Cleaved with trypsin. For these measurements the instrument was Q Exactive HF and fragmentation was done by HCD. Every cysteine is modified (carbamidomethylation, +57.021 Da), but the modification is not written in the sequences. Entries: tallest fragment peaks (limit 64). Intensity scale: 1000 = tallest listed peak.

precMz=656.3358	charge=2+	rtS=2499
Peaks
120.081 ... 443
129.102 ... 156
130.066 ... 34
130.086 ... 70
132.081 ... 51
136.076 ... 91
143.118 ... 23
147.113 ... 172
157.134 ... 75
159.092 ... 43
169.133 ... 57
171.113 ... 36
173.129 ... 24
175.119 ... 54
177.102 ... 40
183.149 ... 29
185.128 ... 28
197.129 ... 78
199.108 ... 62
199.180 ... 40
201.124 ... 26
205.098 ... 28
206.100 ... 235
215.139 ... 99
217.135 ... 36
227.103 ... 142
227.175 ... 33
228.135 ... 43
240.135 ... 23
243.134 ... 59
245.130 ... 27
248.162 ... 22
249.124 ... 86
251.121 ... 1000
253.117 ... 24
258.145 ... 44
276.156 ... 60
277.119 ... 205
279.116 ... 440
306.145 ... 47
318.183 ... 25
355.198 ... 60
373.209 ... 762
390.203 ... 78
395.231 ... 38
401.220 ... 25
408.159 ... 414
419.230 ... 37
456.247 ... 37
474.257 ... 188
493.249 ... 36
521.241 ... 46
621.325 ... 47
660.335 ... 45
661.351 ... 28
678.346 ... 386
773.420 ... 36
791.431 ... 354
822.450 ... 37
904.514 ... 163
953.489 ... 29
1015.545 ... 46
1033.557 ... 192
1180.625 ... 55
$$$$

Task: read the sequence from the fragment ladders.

The neutral mass is 1310.657 Da for the 2+ precursor at m/z 656.3358.

From a start of water plus a proton (19.018), the y ions read from the C-terminal end:
y1 147.113: +128.095 = K
y2 276.156: +129.043 = E
y3 373.209: +97.053 = P
y4 474.257: +101.048 = T
y5 621.325: +147.068 = F
y6 678.346: +57.021 = G
y7 791.431: +113.085 = L/I
y8 904.514: +113.083 = L/I
y9 1033.557: +129.043 = E
y10 1180.625: +147.068 = F
Between the last y ion and the whole peptide (MH+): 131.04 = M

b-ion ladder, read starting at the N-terminus, from a single proton (1.007):
b2 279.116: +278.109 = a gap that fits D + Y, or F + M (order open)
b3 408.159: +129.043 = E
b4 521.241: +113.082 = L/I

Answer: the peptide is MFEILGFTPEK, with calculated mass 1310.658 Da. These steps cannot tell L from I.

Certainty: firm
Assigned peaks:
a_2: 251.121
y_3: 373.209
imm. F: 120.081
b_2: 279.116
b_3: 408.159
y_6: 678.346
y_7: 791.431
int FE: 277.119
y_9: 1033.557
y_4: 474.257
y_1: 147.113
y_8: 904.514
y_1-H2O: 129.102
int PE: 227.103
int EI-CO: 215.139
int FT: 249.124
int FEI: 390.203
y_1-NH3: 130.086
int TP: 199.108
y_2: 276.156
y_3-H2O: 355.198
int EI: 243.134
y_10: 1180.625
int GFT: 306.145
y_5: 621.325
y_9-H2O: 1015.545
b_4: 521.241
y_6-H2O: 660.335
y_2-H2O: 258.145
int IL-CO: 199.180
int GF-CO: 177.102
y_4-H2O: 456.247
int LGFT: 419.230
a_4: 493.249
int LG: 171.113
y_7-H2O: 773.420
int IL: 227.175
int GF: 205.098
int LGF: 318.183
int LG-CO: 143.118